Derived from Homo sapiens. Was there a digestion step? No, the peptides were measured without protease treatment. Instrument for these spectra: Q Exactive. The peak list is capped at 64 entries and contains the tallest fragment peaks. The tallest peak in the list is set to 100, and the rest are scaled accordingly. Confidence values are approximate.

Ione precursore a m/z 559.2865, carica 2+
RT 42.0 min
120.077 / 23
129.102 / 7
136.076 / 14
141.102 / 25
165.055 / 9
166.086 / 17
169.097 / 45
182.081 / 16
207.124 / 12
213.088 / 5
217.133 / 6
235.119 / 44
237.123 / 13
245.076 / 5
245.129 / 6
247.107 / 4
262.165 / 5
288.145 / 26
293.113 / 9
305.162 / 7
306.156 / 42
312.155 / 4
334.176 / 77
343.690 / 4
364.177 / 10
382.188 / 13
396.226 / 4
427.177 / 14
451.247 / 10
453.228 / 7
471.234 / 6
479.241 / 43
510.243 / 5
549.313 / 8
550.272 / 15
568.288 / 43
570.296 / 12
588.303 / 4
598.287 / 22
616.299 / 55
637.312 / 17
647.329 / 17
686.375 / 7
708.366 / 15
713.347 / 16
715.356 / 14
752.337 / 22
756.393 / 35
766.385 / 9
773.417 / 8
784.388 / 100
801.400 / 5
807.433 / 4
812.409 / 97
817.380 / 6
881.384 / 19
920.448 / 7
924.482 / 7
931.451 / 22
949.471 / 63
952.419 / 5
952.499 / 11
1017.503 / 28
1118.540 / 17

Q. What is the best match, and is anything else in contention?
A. APHPFPHPAF
Confidence: 99%

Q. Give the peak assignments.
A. 141.102: a2; 166.086: y1; 169.097: b2; 207.124: int(PH-CO); 217.133: int(PF-CO); 235.119: int(PH); 237.123: y2; 245.129: int(PF); 288.145: b3-H2O; 306.156: b3; 334.176: y3; 382.188: int(HPF); 471.234: y4; 479.241: int(PHPF); 550.272: b5; 568.288: y5; 647.329: b6; 713.347: int(PHPFPH); 715.356: y6; 756.393: a7; 766.385: b7-H2O; 784.388: b7; 812.409: y7; 949.471: y8
Likely interfering peptide: HAM[Oxidation]APIDEAF [z=2] - 427.177: b4; 637.312: b6; 752.337: b7; 881.384: b8; 952.419: b9